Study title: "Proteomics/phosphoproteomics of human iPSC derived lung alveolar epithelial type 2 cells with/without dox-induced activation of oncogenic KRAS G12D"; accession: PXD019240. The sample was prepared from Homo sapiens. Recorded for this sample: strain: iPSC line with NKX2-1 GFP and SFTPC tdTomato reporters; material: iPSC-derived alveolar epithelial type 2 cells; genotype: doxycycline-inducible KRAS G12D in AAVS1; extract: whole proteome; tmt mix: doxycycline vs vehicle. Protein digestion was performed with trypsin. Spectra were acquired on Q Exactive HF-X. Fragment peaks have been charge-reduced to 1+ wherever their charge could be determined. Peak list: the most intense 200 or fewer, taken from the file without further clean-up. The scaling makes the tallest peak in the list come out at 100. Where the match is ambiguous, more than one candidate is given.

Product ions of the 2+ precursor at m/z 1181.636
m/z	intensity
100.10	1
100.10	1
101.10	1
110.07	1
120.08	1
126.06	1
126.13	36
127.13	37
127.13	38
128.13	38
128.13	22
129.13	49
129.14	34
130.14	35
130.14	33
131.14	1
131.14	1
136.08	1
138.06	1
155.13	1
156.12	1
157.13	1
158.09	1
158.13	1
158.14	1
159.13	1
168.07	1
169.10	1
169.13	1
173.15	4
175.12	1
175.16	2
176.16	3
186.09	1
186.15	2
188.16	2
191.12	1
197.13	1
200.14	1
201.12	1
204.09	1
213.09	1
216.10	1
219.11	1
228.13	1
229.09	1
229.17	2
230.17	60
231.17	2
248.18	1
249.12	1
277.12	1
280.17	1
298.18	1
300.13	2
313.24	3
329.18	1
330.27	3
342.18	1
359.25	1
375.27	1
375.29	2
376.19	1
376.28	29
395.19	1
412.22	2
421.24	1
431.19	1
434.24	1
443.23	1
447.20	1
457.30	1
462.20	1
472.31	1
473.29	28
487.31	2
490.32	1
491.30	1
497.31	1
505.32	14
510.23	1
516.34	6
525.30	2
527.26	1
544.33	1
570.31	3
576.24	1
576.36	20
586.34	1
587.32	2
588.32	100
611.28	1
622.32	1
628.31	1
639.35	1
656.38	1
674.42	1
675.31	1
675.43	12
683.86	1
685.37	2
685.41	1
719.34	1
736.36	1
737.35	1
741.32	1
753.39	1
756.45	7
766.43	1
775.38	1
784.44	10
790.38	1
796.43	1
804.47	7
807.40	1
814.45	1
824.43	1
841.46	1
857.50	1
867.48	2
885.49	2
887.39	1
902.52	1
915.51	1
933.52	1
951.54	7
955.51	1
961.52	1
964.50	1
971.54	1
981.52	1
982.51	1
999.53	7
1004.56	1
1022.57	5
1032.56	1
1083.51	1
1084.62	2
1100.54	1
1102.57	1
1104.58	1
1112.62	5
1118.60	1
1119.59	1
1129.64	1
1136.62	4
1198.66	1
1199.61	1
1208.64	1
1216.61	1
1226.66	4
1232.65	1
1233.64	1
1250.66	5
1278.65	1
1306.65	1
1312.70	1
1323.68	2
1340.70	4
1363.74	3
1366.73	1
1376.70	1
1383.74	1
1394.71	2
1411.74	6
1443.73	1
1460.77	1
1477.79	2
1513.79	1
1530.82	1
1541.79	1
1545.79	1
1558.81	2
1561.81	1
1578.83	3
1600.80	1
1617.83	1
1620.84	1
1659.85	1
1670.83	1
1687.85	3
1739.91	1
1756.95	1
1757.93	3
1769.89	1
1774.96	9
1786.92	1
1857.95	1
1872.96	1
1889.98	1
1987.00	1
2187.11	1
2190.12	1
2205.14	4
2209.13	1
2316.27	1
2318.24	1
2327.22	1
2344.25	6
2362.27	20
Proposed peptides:
1) K(tmt)DDPVTNLNNAFEVAEK(tmt) 98%
Modified residues: a TMT 6/10/11-plex tag on K1 and a TMT 6/10/11-plex tag on K17; Calculated monoisotopic mass: 2361.2582 Da; Intensity explained: 91%; Cleavages seen: 15 of 16; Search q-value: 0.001; Protein's organism: Homo sapiens; Observed mass: 2361.257 Da; Residues the ladder does not order: K1-D2
Fragment assignments:
376.28 y1
505.32 y2
576.36 y3
675.43 y4
804.47 y5
951.54 y6
1022.57 y7
1136.62 y8
1250.66 y9
1363.74 y10
1477.79 y11
1578.83 y12
1774.96 y14
1889.98 y15
473.29 b2
588.32 b3
685.37 b4
784.44 b5
885.49 b6
999.53 b7
1112.62 b8
1226.66 b9
1340.70 b10
1411.74 b11
1558.81 b12
1687.85 b13
1786.92 b14
1857.95 b15
1987.00 b16
359.25 y1-NH3
487.31 y2-H2O
933.52 y6-H2O
1004.56 y7-H2O
1118.60 y8-H2O
1119.59 y8-NH3
1232.65 y9-H2O
1233.64 y9-NH3
1460.77 y11-NH3
1561.81 y12-NH3
1756.95 y14-H2O
1757.93 y14-NH3
1872.96 y15-NH3
570.31 b3-H2O
766.43 b5-H2O
867.48 b6-H2O
981.52 b7-H2O
982.51 b7-NH3
1208.64 b9-H2O
1323.68 b10-NH3
1394.71 b11-NH3
1541.79 b12-NH3
1670.83 b13-NH3
1769.89 b14-NH3
330.27 a1
756.45 a5
857.50 a6
971.54 a7
1084.62 a8
1198.66 a9
1312.70 a10
1383.74 a11
1530.82 a12
1659.85 a13
2362.27 p
158.09 internal-NA-CO
169.13 internal-PV-CO
186.09 internal-NA
191.12 internal-AF-CO
197.13 internal-PV
200.14 internal-NL-CO
201.12 internal-VT
213.09 internal-DP
216.10 internal-TN
219.11 internal-AF
228.13 internal-NL
229.09 internal-NN
249.12 internal-FE-CO
277.12 internal-FE
280.17 internal-PVT-H2O
298.18 internal-PVT
300.13 internal-NNA
329.18 internal-TNL
342.18 internal-NLN
376.19 internal-FEV
412.22 internal-PVTN
443.23 internal-TNLN
447.20 internal-NNAF
462.20 internal-NAFE
525.30 internal-PVTNL
639.35 internal-PVTNLN
120.08 imm(F)
230.17 tag ion
126.13 reporter ion
127.13 reporter ion
127.13 reporter ion
128.13 reporter ion
128.13 reporter ion
129.13 reporter ion
129.14 reporter ion
130.14 reporter ion
130.14 reporter ion
131.14 reporter ion
131.14 reporter ion
231.17 tag ion+i